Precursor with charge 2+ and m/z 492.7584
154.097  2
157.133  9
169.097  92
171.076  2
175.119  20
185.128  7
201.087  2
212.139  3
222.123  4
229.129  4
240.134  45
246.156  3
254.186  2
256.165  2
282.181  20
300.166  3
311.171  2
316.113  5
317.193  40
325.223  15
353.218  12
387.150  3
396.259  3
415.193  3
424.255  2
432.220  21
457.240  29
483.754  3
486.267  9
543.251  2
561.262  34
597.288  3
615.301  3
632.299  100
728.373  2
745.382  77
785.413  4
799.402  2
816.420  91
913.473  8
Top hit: APALAEDAAR
Confidence: confident
PTMs: none; Precursor mass error: -1.4 ppm; Backbone bonds with an ion: 9 of 9; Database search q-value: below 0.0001; Protein match: Dihydrolipoyllysine-residue succinyltransferase component of 2-oxoglutarate dehydrogenase complex (sucB, Q5LXC8); Protein's organism: Ruegeria pomeroyi; Precursor neutral mass: 983.502 Da; Order not shown by the fragments: none
Peak annotations:
157.133: AL-CO internal
169.097: b2
175.119: y1
185.128: AL internal
201.087: AE internal
212.139: a3
222.123: b3-H2O
229.129: y2-NH3
240.134: b3
246.156: y2
256.165: ALA internal
282.181: PAL internal
300.166: y3-NH3
316.113: AED internal
317.193: y3
325.223: a4
353.218: b4
387.150: AEDA internal
396.259: a5
415.193: y4-NH3
424.255: b5
432.220: y4
457.240: y9++
483.754: parent-H2O++
543.251: y5-H2O
561.262: y5
597.288: PALAED internal
632.299: y6
745.382: y7
816.420: y8
913.473: y9

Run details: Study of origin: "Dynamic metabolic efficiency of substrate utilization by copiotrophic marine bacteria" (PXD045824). Organisms in this study: Alteromonas macleodii and Ruegeria pomeroyi DSS-3. Conditions of this sample: strain: DSS-3; material: cells; medium: acetate. The digesting enzyme was trypsin. The measurements were made on Orbitrap Fusion.